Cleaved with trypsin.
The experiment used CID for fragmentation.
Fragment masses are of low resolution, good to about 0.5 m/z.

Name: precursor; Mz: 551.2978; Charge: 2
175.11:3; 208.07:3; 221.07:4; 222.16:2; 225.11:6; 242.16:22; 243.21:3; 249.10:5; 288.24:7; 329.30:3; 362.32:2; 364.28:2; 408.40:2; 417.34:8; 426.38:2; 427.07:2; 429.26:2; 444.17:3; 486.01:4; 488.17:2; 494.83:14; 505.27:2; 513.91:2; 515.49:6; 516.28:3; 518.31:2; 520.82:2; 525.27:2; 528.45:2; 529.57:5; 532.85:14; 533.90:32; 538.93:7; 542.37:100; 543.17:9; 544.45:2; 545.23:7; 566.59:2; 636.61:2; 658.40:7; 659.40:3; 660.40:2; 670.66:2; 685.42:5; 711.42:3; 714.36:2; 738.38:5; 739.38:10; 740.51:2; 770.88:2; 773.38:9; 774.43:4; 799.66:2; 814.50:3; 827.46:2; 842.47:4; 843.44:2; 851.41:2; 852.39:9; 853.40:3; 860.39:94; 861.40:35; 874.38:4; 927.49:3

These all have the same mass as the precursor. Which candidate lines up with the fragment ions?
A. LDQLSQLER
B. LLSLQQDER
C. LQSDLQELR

C, i.e. LQSDLQELR. b and y ion matches: 6 for A, 4 for B and 14 for C.

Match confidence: secure
Fragment annotation:
ion	m/z
y1	175.11
b2-NH3	225.11
b2	242.16
y2	288.24
b3	329.30
y3	417.34
b4-NH3	427.07
b4	444.17
y8++	494.83
parent-H2O++	542.37
y4	545.23
y5	658.40
y5 iso1	659.40
b6	685.42
y6	773.38
y6 iso1	774.43
b7	814.50
y7-H2O	842.47
y7	860.39
y7 iso1	861.40
b8	927.49